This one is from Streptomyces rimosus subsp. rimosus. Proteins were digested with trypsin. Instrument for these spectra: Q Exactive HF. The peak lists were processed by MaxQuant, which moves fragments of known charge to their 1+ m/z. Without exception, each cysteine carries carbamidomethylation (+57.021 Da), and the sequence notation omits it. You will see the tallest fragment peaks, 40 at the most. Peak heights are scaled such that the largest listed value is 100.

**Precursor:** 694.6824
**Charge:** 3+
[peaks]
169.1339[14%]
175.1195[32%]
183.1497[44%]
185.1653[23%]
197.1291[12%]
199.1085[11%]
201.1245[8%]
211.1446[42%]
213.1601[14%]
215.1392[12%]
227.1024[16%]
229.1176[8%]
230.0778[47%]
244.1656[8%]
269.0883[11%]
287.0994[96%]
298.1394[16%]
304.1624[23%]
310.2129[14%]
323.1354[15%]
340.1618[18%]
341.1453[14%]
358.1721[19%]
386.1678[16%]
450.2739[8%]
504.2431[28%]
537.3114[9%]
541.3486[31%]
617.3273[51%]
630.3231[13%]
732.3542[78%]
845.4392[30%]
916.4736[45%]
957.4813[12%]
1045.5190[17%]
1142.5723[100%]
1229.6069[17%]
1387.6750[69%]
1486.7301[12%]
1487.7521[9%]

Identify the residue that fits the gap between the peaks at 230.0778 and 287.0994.
Here the gap is 57.0216, a match for glycine (G) with its residue mass of 57.0215.

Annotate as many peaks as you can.
175.12 [y1] | 304.16 [y2] | 504.24 [y4] | 617.33 [y5] | 732.35 [y6] | 845.44 [y7] | 916.47 [y8] | 1045.52 [y9] | 1142.57 [y10] | 1229.61 [y11] | 1387.68 [y13] | 1486.73 [y14] | 230.08 [b2] | 287.10 [b3] | 386.17 [b4] | 269.09 [b3-H2O] | 358.17 [a4] | 169.13 [int(VP-CO)] | 183.15 [int(PI-CO)] | 185.17 [int(IV-CO)] | 197.13 [int(VP)] | 199.11 [int(PE-CO)] | 201.12 [int(ID-CO)] | 211.14 [int(PI)] | 213.16 [int(IV)] | 227.10 [int(PE)] | 229.12 [int(ID)] | 298.14 [int(PEA)] | 310.21 [int(VPI)]

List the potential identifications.
DNGVPIVGTSPEAIDLAEER
Match confidence: firm
Also possible: none

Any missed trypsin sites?
Missed sites: 0.

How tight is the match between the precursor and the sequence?
Compared with the calculated m/z (694.6832), the error amounts to -1.1 ppm.

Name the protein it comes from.
Carbamoyl phosphate synthase large chain (carB, A0ABY3ZFN0), residues 659 to 678.

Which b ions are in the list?
b2, b3 and b4.